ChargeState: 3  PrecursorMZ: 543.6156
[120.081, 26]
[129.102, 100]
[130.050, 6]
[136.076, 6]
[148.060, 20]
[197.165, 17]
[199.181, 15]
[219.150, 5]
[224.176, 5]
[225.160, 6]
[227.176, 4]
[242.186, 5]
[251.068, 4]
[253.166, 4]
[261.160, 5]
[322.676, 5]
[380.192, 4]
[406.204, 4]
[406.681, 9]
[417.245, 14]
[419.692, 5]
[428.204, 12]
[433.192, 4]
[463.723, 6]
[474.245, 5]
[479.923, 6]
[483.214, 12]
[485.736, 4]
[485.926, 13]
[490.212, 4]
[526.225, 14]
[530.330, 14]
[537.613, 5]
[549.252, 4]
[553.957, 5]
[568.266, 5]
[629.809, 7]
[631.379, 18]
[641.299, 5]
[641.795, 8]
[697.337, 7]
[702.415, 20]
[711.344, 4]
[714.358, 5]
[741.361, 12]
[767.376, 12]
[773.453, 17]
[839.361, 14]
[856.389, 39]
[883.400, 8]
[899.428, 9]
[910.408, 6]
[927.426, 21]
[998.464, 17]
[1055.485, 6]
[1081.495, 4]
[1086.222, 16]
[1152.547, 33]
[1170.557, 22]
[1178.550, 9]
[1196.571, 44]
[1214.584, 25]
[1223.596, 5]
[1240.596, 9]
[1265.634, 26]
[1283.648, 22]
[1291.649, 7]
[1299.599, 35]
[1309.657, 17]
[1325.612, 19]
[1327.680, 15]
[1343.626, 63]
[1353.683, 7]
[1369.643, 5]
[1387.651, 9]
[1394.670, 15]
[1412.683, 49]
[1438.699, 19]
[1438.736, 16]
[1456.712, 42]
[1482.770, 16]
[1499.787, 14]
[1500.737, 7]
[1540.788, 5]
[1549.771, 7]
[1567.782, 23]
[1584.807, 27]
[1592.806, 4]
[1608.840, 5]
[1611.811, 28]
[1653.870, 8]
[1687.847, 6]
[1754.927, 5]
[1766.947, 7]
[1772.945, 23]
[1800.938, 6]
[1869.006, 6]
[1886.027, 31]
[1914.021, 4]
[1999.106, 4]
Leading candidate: KLFVTNDAATILRE and a calcium ion in place of two protons (+37.947 Da), position not fixed by the fragments [fairly high]
Source protein: T-complex protein 1 subunit theta (CCT8, P50990) | Position in protein: 62-75 | Protein's organism: Homo sapiens | Neutral mass: 1627.825 Da
Annotated peaks:
m/z 120.08: imm F
m/z 130.05: y1-H2O
m/z 148.06: y1
m/z 224.18: b2-H2O
m/z 225.16: b2-NH3
m/z 242.19: b2
m/z 417.25: y3
m/z 419.69: b7-H2O++
m/z 530.33: y4
m/z 537.61: precursor-H2O+++
m/z 631.38: y5
m/z 702.42: y6
m/z 773.45: y7
m/z 839.36: b7-NH3
m/z 856.39: b7
m/z 899.43: a8
m/z 927.43: b8
m/z 998.46: b9
m/z 1081.50: b10-H2O
m/z 1240.60: y11
m/z 1369.64: y12-H2O
m/z 1387.65: y12
m/z 1500.74: y13

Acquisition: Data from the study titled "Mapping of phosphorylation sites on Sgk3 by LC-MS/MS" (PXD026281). In terms of species, the sample is from Homo sapiens. Affinity- and ion-exchange-purified Sgk3 was reduced, alkylated with iodoacetamide, digested with GluC in urea/ammonium bicarbonate, and desalted on C18 stagetips. Nano-LC on a C18 column with a 60 min gradient, then data-dependent HCD on a Q Exactive HF or HF-X. Experimental condition: strain: HEK 293T cells (expression host); material: purified recombinant Sgk3 protein; extract: GluC digest. Proteins were cut into peptides with Glu-C. Fragment peaks have been charge-reduced to 1+ wherever their charge could be determined.